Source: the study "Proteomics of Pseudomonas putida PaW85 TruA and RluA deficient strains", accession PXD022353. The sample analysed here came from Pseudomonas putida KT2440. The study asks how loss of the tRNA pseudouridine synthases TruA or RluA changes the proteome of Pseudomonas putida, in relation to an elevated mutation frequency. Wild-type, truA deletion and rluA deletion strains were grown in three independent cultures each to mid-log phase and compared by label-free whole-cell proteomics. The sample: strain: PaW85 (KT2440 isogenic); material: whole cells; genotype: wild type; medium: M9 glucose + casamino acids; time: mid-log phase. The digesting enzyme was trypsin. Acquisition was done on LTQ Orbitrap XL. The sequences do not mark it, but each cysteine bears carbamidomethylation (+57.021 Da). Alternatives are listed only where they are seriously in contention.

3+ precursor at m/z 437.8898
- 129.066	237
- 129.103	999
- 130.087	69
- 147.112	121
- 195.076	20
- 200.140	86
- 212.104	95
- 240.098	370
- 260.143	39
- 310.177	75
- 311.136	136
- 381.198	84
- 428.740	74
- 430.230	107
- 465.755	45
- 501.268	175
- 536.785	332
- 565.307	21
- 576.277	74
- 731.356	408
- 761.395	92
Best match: (pyro)-QQAAAKPDDKEK (0.99)
Mods: cyclisation to pyroglutamate on the N-terminus
Chemical formula: C55H90N16O21
Calculated mass: 1310.6466 Da
Precursor error: +0.7 ppm
Bonds covered: 7 of 11
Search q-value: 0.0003
Protein match: ATP-dependent RNA helicase RhlE (rhlE, Q88D48)
Residues: 432-443
Taxon: Pseudomonas putida
Precursor neutral mass: 1310.648 Da
Order taken from the database: Q1-Q2, P7-D8, D9-E11
Labelled peaks: 147.112 is y1, 260.143 is y4++, 731.356 is y6, 430.230 is y7++, 465.755 is y8++, 501.268 is y9++, 536.785 is y10++, 240.098 is b2, 311.136 is b3, 129.103 is y1-H2O, 130.087 is y1-NH3, 212.104 is a2, 200.140 is internal-AK